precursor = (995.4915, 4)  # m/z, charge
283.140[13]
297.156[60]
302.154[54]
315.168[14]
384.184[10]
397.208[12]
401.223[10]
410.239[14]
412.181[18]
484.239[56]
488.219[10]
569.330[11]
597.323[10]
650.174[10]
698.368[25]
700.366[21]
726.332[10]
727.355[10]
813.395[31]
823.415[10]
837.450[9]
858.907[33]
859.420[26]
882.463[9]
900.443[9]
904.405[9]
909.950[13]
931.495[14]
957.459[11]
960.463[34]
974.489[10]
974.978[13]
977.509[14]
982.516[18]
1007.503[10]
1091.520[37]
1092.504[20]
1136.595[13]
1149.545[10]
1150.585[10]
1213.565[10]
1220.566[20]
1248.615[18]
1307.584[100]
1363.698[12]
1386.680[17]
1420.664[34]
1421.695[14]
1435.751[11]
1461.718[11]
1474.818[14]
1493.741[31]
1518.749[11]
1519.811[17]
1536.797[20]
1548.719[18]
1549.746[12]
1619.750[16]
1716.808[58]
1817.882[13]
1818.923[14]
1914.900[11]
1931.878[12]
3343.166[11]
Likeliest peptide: VMAVDALVTSHPLTTPANEVNTPAQISEMFDTISYSK picked at isotope +1 (uncertain); else VMAVDALVTSHPLTTPADEVNTPAQISEMFDTISYSK (uncertain)
The fragments do not clearly separate these candidates.
Precursor neutral mass: 3977.937 Da (M+1 peak)
Peak identities (best match): 283.140 internal PAN; 297.156 internal PAQ; 302.154 b3; 315.168 internal VNT; 384.184 internal TPAN; 397.208 y3; 401.223 b4; 410.239 internal PAQI; 412.181 internal PANE; 484.239 y4; 597.323 y5; 698.368 y6; 700.366 b7; 813.395 y7; 858.907 y15²⁺; 882.463 b9-H2O; 900.443 y16-H2O²⁺; 957.459 y17-H2O²⁺; 960.463 y8; 974.489 b19²⁺; 1091.520 y9; 1220.566 y10; 1307.584 y11; 1420.664 y12; 1435.751 b14; 1536.797 b15; 1548.719 y13; 1619.750 y14; 1716.808 y15; 1817.882 y16; 1818.923 b18; 1914.900 y17-NH3; 1931.878 y17

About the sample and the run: The biological material was derived from Bos taurus. Experimental condition: strain: German Holstein; material: kidney cortex and medulla; medium: total mixed ration, 15% crude protein. Protease for the digest: trypsin. Acquisition instrument: Q Exactive HF.